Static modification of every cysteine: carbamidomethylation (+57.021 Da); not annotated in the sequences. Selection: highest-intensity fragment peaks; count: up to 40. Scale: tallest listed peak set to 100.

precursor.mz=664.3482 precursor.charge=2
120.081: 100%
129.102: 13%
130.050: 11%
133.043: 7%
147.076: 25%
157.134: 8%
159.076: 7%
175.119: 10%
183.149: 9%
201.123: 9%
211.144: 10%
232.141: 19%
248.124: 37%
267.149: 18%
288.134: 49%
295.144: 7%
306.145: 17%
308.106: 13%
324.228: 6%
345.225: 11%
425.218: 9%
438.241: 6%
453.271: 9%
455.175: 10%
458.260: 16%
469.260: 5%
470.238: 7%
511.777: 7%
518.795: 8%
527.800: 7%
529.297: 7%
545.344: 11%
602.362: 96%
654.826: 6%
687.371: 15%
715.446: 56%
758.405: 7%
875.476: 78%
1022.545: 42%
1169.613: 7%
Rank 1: ASFFCIGSLLGR (99%)
Calculated monoisotopic mass: 1326.6754 Da | Precursor mass error: +4.8 ppm | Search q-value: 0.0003 | Precursor neutral mass: 1326.682 Da
Assignments: 175.119 [y1]; 232.141 [y2]; 345.225 [y3]; 545.344 [y5]; 602.362 [y6]; 715.446 [y7]; 875.476 [y8]; 438.241 [y8²⁺]; 1022.545 [y9]; 511.777 [y9²⁺]; 1169.613 [y10]; 159.076 [b2]; 306.145 [b3]; 288.134 [b3-H2O]; 201.123 [SL internal]; 267.149 [FF-CO internal]; 295.144 [FF internal]; 308.106 [FC internal]; 455.175 [FFC internal]; 120.081 [imm(F)]; 133.043 [imm(C(cam))]

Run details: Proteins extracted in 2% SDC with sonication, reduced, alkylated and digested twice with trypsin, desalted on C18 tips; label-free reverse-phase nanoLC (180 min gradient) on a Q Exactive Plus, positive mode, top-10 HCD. Conditions of this sample: organism: Synechococcus; treatment: cyanophage infection. For digestion, trypsin was used. Acquired with HCD fragmentation.